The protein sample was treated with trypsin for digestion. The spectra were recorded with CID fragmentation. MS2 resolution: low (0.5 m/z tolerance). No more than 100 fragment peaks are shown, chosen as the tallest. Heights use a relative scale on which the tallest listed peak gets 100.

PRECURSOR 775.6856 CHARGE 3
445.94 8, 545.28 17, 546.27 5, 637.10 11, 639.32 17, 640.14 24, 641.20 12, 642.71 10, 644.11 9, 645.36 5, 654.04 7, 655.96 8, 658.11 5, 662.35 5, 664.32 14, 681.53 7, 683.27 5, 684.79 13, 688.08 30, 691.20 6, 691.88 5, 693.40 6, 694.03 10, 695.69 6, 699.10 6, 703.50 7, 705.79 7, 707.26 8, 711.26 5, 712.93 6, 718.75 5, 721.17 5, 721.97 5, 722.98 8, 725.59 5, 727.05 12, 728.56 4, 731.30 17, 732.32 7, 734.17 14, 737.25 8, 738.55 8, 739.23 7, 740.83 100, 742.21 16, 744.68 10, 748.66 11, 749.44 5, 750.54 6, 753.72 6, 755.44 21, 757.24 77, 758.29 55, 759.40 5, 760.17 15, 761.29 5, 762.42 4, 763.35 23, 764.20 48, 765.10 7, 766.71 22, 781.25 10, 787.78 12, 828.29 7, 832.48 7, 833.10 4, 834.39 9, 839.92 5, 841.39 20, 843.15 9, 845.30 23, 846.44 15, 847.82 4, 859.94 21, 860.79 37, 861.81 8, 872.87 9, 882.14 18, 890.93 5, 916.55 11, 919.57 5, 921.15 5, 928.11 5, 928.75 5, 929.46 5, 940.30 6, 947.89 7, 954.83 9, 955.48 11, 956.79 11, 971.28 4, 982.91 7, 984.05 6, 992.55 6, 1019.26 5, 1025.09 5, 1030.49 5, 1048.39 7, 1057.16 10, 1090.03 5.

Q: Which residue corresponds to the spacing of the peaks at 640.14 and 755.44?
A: The difference is 115.30, which corresponds to aspartate (D), residue mass 115.03.

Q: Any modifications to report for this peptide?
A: Yes. To be listed: methylthio (MMTS) blocking on C9 and oxidation on M11.

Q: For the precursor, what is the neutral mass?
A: A neutral mass of 2324.035 Da follows from (m/z − 1.00728) × 3.

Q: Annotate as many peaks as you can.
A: {"y5": 545.28, "y6": 644.11, "y7": 731.30, "y8": 845.30, "y9": 916.55, "y10": 1030.49, "y15++": 843.15, "y18++": 956.79, "y20++": 1057.16, "b7": 640.14, "b8": 755.44, "b10": 1019.26, "b14++": 740.83, "b16++": 841.39, "b8-H2O": 737.25, "b12-H2O++": 639.32, "y5 isotope": 546.27, "b7 isotope": 641.20, "y7 isotope": 732.32, "y8 isotope": 846.44}

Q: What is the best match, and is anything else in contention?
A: VLEAGGLDC[Methylthio]DM[Oxidation]ENANSVVDALK
Probability: 0.99
Alternatives: none found

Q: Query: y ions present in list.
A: y5, y6, y7, y8, y9, y10, y15, y18 and y20.